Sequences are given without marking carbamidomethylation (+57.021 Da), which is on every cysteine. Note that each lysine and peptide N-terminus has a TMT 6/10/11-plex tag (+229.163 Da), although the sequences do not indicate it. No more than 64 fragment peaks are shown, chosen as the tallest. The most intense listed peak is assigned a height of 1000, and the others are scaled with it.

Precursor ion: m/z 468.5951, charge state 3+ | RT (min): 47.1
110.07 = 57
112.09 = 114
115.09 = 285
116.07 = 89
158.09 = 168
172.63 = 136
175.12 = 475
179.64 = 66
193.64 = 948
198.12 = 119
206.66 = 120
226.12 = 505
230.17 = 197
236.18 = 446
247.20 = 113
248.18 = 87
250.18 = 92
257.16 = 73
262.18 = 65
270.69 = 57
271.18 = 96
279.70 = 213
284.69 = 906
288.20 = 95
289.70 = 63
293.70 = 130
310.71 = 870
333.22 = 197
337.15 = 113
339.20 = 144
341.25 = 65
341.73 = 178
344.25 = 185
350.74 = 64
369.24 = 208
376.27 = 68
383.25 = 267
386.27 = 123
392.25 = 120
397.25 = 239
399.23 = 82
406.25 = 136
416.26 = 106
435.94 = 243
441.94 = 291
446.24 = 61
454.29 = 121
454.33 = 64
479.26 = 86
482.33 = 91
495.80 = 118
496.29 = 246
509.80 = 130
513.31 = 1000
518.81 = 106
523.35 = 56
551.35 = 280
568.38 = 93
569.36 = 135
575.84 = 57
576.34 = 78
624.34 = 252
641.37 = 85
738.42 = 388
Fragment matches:
imm. R-NH3 112.09
y1-NH3 158.09
y1 175.12
b1++ 193.64
int. PQ-CO 198.12
int. PQ 226.12
intact tag 230.17
b2++ 250.18
y4++ 257.16
y2-NH3 271.18
b3-H3PO4++ 284.69
y2 288.20
b4-H3PO4++ 333.22
int. PQI 339.20
b1 386.27
b5-H3PO4++ 397.25
y3-NH3 399.23
y3 416.26
precursor-H3PO4+++ 435.94
b5++ 446.24
b2-NH3 482.33
y4-NH3 496.29
b7-H3PO4++ 509.80
y4 513.31
b3-H3PO4 568.38
y5-NH3 624.34
y5 641.37
y6 738.42
Best hit: RLS[+79.9663]PQPQIR 0.99
Calculated mass: 1402.7649 Da | Intensity explained: 57% | Protein's organism: Homo sapiens | Precursor neutral mass: 1402.763 Da | Order not shown by the fragments: none

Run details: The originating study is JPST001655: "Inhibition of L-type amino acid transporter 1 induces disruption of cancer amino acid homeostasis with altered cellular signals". The sample material stems from Homo sapiens. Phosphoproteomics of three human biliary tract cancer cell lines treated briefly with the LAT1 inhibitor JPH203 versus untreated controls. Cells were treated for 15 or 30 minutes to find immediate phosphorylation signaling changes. Conditions of this sample: material: biliary tract cancer cells; strain: KKU-100; time: 15 min; extract: Fe(III)-IMAC phosphopeptide enrichment. Proteins were cut into peptides with trypsin. Analysis was carried out on Q Exactive.